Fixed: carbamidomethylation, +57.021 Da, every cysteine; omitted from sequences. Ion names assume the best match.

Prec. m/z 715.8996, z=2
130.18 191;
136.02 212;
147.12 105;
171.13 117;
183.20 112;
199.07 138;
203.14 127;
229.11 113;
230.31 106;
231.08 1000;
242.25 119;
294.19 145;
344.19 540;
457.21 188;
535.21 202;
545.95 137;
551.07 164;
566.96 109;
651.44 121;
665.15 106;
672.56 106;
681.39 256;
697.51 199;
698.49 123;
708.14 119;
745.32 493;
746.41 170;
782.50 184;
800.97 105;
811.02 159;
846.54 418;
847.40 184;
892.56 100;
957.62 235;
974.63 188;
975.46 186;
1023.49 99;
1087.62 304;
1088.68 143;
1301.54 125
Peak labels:
147.12: y1+ +K
294.19: y2+ +M[Oxidation]
535.21: y4+ +QL
745.32: y6+ +PI
846.54: y7+ +T
974.63: y8+ +Q
1087.62: y9+ +L
231.08: b2+ +TE
344.19: b3+ +I
457.21: b4+ +L
130.18: y1-NH3+
203.14: a2+
746.41: y6+ M+1
847.40: y7+ M+1
1088.68: y9+ M+1
Peptide call: TEILQTPIQLM[Oxidation]K (low, 50%) / TEILQTPLQLM[Oxidation]K (low, 50%)
These differ only by I and L, which have the same mass.
Precursor neutral mass: 1429.785 Da

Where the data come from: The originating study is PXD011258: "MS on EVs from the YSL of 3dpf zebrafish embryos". Material from Danio rerio was analysed. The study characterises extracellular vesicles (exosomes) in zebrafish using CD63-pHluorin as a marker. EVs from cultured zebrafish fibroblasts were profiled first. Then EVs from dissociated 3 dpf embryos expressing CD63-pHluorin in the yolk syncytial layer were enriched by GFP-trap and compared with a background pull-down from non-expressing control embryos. Sample conditions: material: extracellular vesicles. Protein digestion was performed with trypsin. The instrument was LTQ Orbitrap, and the fragmentation method was HCD. Fragments were measured at unit resolution, so match them within 0.5 m/z.